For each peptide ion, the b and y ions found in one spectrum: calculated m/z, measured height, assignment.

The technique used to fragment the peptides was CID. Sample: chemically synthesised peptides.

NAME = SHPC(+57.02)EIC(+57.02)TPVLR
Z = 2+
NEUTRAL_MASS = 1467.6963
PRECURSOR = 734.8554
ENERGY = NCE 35
622.8099  999 [y10++]
1244.6125  923 [y10+]
691.3394  126 [y11++]
225.0982  115 [b2+]
987.5292  76 [y8+]
484.3242  74 [y4+]
745.4025  63 [y6+]
724.3083  60 [b6+]
858.4866  60 [y7+]
585.3719  51 [y5+]
387.2714  43 [y3+]
1147.5598  43 [y9+]
574.2836  38 [y9++]
611.2242  32 [b5+]
985.3866  29 [b8+]
1294.5918  23 [b11+]
884.3389  19 [b7+]
591.2575  15 [b10++]
288.2030  14 [y2+]
373.2049  13 [y6++]
541.7233  12 [b9++]
482.1816  9 [b4+]
493.1969  7 [b8++]
322.1510  7 [b3+]
1082.4393  7 [b9+]
1181.5078  5 [b10+]
494.2682  3 [y8++]

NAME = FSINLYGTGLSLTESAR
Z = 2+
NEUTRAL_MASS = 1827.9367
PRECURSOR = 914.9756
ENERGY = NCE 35
1091.5691  999 [y11+]
1254.6324  735 [y12+]
763.3945  485 [y7+]
933.5000  479 [y9+]
1034.5476  214 [y10+]
563.2784  199 [y5+]
676.3624  166 [y6+]
876.4785  138 [y8+]
1367.7166  122 [y13+]
1367.7206  122 [b13+]
738.3821  116 [b6+]
462.2307  97 [y4+]
462.2347  97 [b4+]
575.3188  89 [b5+]
1066.5568  86 [b10+]
1481.7594  64 [y14+]
333.1881  51 [y3+]
797.9254  48 [y15++]
795.4036  33 [b7+]
1153.5887  31 [b11+]
1266.6729  27 [b12+]
953.4727  26 [b9+]
741.3834  24 [y14++]
1496.7632  22 [b14+]
684.3619  15 [y13++]
841.4414  14 [y16++]
1654.8323  12 [b16+]
627.8199  9 [y12++]
546.2882  9 [y11++]
1583.7952  8 [b15+]
348.1918  6 [b3+]
467.2536  5 [y9++]
1594.8435  3 [y15+]
517.7775  2 [y10++]
1681.8755  2 [y16+]

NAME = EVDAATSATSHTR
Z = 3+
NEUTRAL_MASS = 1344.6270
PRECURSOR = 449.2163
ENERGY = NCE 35
466.2332  999 [y9++]
430.7147  982 [y8++]
559.2653  679 [y11++]
380.1908  306 [y7++]
501.7518  161 [y10++]
587.2672  73 [b6+]
336.6748  50 [y6++]
301.1562  36 [y5++]
601.3052  28 [y5+]
608.7994  20 [y12++]
413.2256  20 [y3+]
229.1183  18 [b2+]
586.2650  13 [b12++]
486.2195  12 [b5+]
500.2576  12 [y4+]
672.3423  10 [y6+]
175.1190  10 [y1+]
759.3744  7 [y7+]
535.7411  6 [b11++]
276.1666  5 [y2+]
250.6324  5 [y4++]
415.1823  5 [b4+]
344.1452  4 [b3+]
207.1164  3 [y3++]
674.2991  3 [b7+]
745.3363  1 [b8+]
860.4221  1 [y8+]
1070.4749  1 [b11+]
846.3840  1 [b9+]

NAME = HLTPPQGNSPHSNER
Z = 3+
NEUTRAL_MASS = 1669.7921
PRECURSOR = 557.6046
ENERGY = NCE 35
710.8318  999 [y13++]
660.3080  822 [y12++]
251.1503  402 [b2+]
515.2593  230 [b10++]
739.3482  147 [y6+]
352.1979  126 [b3+]
505.2365  114 [y4+]
546.3035  109 [b5+]
611.7816  49 [y11++]
674.3621  41 [b6+]
175.1190  41 [y1+]
932.4584  37 [b9+]
499.2259  35 [y9++]
413.6937  33 [y7++]
748.8475  32 [b14++]
466.7329  31 [b9++]
997.4446  30 [y9+]
1222.5559  25 [y11+]
449.2507  24 [b4+]
253.1219  24 [y4++]
423.2169  22 [b8++]
321.6513  22 [y5++]
826.3802  21 [y7+]
225.1290  20 [b4++]
1125.5032  17 [y10+]
304.1616  17 [y2+]
731.3835  17 [b7+]
627.3047  14 [b12++]
642.2954  14 [y5+]
940.4232  13 [y8+]
418.2045  11 [y3+]
366.1954  5 [b7++]
1029.5112  4 [b10+]
176.6026  3 [b3++]

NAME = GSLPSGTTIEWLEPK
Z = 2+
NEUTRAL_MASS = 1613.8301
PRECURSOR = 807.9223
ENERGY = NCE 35
679.3535  999 [y12++]
735.8956  117 [y13++]
1357.6998  91 [y12+]
1242.6365  63 [b12+]
1371.6791  54 [b13+]
672.3715  53 [y5+]
1015.5459  48 [y8+]
373.2082  41 [y3+]
355.1976  41 [b4+]
1173.6150  32 [y10+]
914.4982  32 [y7+]
801.4141  26 [y6+]
244.1656  24 [y2+]
1116.5935  24 [y9+]
1260.6471  23 [y11+]
943.4731  21 [b10+]
486.2922  17 [y4+]
1129.5524  13 [b11+]
600.2988  10 [b7+]
779.4116  10 [y14++]
701.3464  8 [b8+]
442.2296  4 [b5+]
499.2511  4 [b6+]
258.1448  2 [b3+]
1468.7318  2 [b14+]
508.2766  1 [y8++]
814.4305  1 [b9+]
587.3112  1 [y10++]
1470.7838  1 [y13+]

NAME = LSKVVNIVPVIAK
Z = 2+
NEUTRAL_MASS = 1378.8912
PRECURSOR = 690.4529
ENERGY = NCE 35
853.5505  999 [y8+]
952.6190  943 [y9+]
527.3552  808 [y5+]
626.4236  720 [y6+]
633.9108  502 [y12++]
590.3948  453 [y11++]
1051.6874  446 [y10+]
428.2867  390 [b4+]
739.5076  243 [y7+]
641.3981  242 [b6+]
617.4001  208 [b12++]
754.4822  177 [b7+]
331.2340  143 [y3+]
1049.6718  129 [b10+]
1233.7930  121 [b12+]
581.8815  115 [b11++]
1162.7559  114 [b11+]
526.3474  110 [y10++]
329.2183  102 [b3+]
525.3395  100 [b10++]
427.2789  61 [y8++]
475.8053  41 [b9++]
430.3024  39 [y4+]
950.6033  38 [b9+]
218.1499  36 [y2+]
370.2574  27 [y7++]
1179.7823  24 [y11+]
1266.8143  14 [y12+]
201.1234  12 [b2+]
321.2027  4 [b6++]

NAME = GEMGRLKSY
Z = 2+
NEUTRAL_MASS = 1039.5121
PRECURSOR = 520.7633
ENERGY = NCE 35
772.4134  999 [b7+]
427.7313  907 [y7++]
430.2263  867 [b8++]
269.1132  403 [y2+]
723.4148  246 [y6+]
854.4553  219 [y7+]
182.0812  150 [y1+]
644.3185  118 [b6+]
187.0713  102 [b2+]
386.7104  87 [b7++]
531.2344  79 [b5+]
397.2082  64 [y3+]
492.2526  42 [y8++]
859.4454  38 [b8+]
510.2922  38 [y4+]
266.1208  33 [b5++]
666.3933  24 [y5+]
362.2110  19 [y6++]
318.1118  17 [b3+]
375.1333  15 [b4+]
322.6629  5 [b6++]
333.7003  1 [y5++]

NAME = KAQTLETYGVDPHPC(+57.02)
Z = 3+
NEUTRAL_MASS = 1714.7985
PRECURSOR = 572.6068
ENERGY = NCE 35
781.3298  999 [y7+]
510.2129  906 [y4+]
603.8037  749 [b11++]
625.2399  731 [y5+]
546.2902  532 [b10++]
724.3083  388 [y6+]
496.7560  321 [b9++]
472.7002  314 [y8++]
772.4199  314 [b7+]
523.2240  274 [y9++]
391.1685  264 [y7++]
468.2453  228 [b8++]
935.4833  216 [b8+]
671.3723  203 [b6+]
542.3297  181 [b5+]
992.5048  137 [b9+]
720.8595  111 [b13++]
362.6578  97 [y6++]
944.3931  94 [y8+]
276.1013  87 [y2+]
386.7136  73 [b7++]
179.0485  65 [y1+]
652.3301  45 [b12++]
794.3590  44 [y14++]
644.2874  43 [y11++]
328.1979  41 [b3+]
413.1602  38 [y3+]
694.8112  34 [y12++]
429.2456  34 [b4+]
255.6101  26 [y4++]
758.8405  22 [y13++]
313.1236  21 [y5++]
215.1264  18 [b4++]
1206.6001  15 [b11+]
200.1394  10 [b2+]
1045.4408  9 [y9+]
271.6685  6 [b5++]
336.1898  5 [b6++]
1091.5731  3 [b10+]

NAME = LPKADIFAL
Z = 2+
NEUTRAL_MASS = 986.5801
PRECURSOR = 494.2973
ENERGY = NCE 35
428.7500  999 [b8++]
856.4927  689 [b8+]
785.4556  679 [b7+]
437.7553  399 [y8++]
203.1390  290 [y2+]
638.3872  241 [b6+]
874.5033  141 [y8+]
777.4505  114 [y7+]
393.2314  103 [b7++]
350.2074  103 [y3+]
525.3031  91 [b5+]
339.2391  49 [b3+]
463.2915  36 [y4+]
211.1441  28 [b2+]
410.2762  23 [b4+]
649.3555  17 [y6+]
578.3184  6 [y5+]
319.6972  1 [b6++]
263.1552  1 [b5++]
389.2289  1 [y7++]